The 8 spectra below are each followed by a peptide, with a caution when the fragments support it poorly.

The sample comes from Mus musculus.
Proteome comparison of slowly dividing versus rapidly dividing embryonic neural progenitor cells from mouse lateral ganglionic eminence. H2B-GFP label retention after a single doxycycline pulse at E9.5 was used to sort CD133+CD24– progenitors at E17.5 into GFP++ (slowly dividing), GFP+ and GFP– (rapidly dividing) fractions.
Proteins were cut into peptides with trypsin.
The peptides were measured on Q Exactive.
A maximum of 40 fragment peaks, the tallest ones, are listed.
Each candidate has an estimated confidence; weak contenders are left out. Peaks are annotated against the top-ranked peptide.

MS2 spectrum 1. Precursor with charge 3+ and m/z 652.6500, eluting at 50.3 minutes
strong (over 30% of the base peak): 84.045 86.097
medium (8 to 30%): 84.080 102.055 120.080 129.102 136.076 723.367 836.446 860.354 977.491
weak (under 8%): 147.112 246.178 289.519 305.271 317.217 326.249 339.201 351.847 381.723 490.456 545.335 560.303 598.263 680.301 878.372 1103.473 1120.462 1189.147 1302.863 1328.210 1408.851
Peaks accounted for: 86.097 (L/I immonium) | 84.045 (E-H2O immonium) | 84.080 (K-NH3 immonium) | 129.102 (y1-H2O+) | 136.076 (Y immonium) | 102.055 (a1+) | 723.367 (y6+) | 120.080 (F immonium) | 860.354 (b7-H2O+) | 836.446 (y7+) | 147.112 (y1+) | 246.178 (y2+) | 560.303 (y5+) | 1103.473 (b9-NH3+) | 878.372 (b7+) | 317.217 (y3+) | 598.263 (b5-H2O+)
Leading candidate: EDTNRFDLELYNEAVK
Match confidence: highly likely, 90%
Elemental formula: C85H130N22O31
Calculated mass: 1954.9272 Da
Error: +0.5 ppm
Matched intensity: 85%
Cleavages seen: 7 of 15

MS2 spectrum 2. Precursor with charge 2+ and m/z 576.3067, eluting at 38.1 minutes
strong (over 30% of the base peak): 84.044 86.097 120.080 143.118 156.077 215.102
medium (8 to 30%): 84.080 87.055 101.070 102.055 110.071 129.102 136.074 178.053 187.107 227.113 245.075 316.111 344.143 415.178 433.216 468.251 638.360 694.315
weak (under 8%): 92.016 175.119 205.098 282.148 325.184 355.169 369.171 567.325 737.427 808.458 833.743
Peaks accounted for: 86.097 (L/I immonium) | 215.102 (b2+) | 84.044 (E-H2O immonium) | 316.111 (int. DEA) | 84.080 (K-NH3 immonium) | 187.107 (a2+) | 415.178 (b4+) | 136.074 (Y immonium) | 102.055 (E immonium) | 344.143 (b3+) | 808.458 (y7+) | 737.427 (y6+) | 175.119 (y1+)
Leading candidate: VDEAYSIAKR
Match confidence: highly likely, 90%
Elemental formula: C50H82N14O17
Calculated mass: 1150.5982 Da
Error: +0.5 ppm
Matched intensity: 42%
Cleavages seen: 4 of 9

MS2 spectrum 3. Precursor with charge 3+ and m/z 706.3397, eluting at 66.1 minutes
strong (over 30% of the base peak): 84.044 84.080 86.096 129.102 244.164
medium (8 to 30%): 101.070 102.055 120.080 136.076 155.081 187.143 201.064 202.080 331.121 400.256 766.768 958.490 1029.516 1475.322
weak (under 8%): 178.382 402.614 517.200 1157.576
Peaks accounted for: 86.096 (L/I immonium) | 244.164 (y2+) | 84.080 (K-NH3 immonium) | 84.044 (E-H2O immonium) | 129.102 (y1-H2O+) | 101.070 (Q immonium) | 102.055 (E immonium) | 331.121 (b3+) | 202.080 (b2+) | 958.490 (y9+) | 400.256 (y4+) | 1029.516 (y10+) | 1157.576 (y11+) | 517.200 (int. C(+57.02)QEV)
Leading candidate: NSEIC(+57.02)QEVQAVC(+57.02)DALGVPK
Match confidence: highly likely, 90%
Elemental formula: C87H145N25O32S2
Calculated mass: 2115.9929 Da
Error: +2.1 ppm
Matched intensity: 80%
Cleavages seen: 7 of 18

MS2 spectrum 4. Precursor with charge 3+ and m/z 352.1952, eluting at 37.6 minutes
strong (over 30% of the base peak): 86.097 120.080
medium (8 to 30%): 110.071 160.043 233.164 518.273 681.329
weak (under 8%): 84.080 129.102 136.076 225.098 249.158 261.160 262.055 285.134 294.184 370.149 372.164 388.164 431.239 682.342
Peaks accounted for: 86.097 (L/I immonium) | 120.080 (F immonium) | 233.164 (a2+) | 681.329 (y5+) | 110.071 (H immonium) | 518.273 (y4+) | 388.164 (int. YSH) | 136.076 (Y immonium) | 84.080 (K-NH3 immonium) | 431.239 (y3+) | 225.098 (int. SH) | 294.184 (y2+) | 370.149 (int. YSH-H2O) | 285.134 (int. HF) | 372.164 (int. SHF) | 129.102 (y1-H2O+) | 261.160 (b2+)
Leading candidate: LFIYSHFK
Match confidence: almost certain, 99%
Elemental formula: C54H75N11O11
Calculated mass: 1053.5648 Da
Error: -0.9 ppm
Matched intensity: 92%
Cleavages seen: 5 of 7

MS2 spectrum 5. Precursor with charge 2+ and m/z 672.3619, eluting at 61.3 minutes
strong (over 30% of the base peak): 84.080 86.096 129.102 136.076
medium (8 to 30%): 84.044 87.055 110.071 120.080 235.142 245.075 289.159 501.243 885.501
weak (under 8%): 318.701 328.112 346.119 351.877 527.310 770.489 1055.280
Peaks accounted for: 86.096 (L/I immonium) | 84.044 (E-H2O immonium) | 245.075 (b2+) | 885.501 (y8+) | 87.055 (N immonium) | 328.112 (b3-H2O+) | 770.489 (y7+) | 346.119 (b3+)
Leading candidate: DETLDVVNGLLR
Match confidence: highly likely, 90%
Elemental formula: C57H98N16O21
Calculated mass: 1342.7092 Da
Error: +0.0 ppm
Matched intensity: 44%
Cleavages seen: 4 of 11

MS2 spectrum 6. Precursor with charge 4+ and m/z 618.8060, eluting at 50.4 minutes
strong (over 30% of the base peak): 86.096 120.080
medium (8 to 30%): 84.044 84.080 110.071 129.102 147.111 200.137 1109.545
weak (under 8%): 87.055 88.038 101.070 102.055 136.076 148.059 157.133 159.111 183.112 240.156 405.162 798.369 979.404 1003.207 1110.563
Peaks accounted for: -
Leading candidate: not identified

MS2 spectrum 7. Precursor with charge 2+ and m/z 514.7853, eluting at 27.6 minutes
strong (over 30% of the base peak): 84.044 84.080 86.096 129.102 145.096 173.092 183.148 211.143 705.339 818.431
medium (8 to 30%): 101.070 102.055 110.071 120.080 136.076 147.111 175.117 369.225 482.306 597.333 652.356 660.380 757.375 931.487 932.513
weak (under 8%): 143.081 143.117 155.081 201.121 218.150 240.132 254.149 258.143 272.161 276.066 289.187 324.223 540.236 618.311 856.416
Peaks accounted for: 86.096 (L/I immonium) | 183.148 (a2+) | 84.080 (K-NH3 immonium) | 211.143 (b2+) | 129.102 (y1-H2O+) | 84.044 (E-H2O immonium) | 818.431 (y8+) | 705.339 (y7+) | 482.306 (b5+) | 147.111 (y1+) | 102.055 (E immonium) | 143.081 (int. AA) | 289.187 (y3+) | 218.150 (y2+) | 618.311 (y6+) | 201.121 (y2-NH3+) | 272.161 (y3-NH3+) | 324.223 (b3+)
Leading candidate: PLLSAEEAAK
Match confidence: highly likely, 90%
Elemental formula: C45H77N11O16
Calculated mass: 1027.5550 Da
Error: +1.0 ppm
Matched intensity: 62%
Cleavages seen: 7 of 9

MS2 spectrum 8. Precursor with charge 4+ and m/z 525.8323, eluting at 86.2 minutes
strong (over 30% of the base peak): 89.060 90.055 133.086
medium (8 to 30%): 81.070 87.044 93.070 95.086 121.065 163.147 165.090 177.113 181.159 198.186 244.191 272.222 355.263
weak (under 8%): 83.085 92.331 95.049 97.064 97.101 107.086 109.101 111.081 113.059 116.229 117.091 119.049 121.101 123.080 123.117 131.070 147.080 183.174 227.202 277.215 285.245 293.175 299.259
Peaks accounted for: -
Leading candidate: no reliable match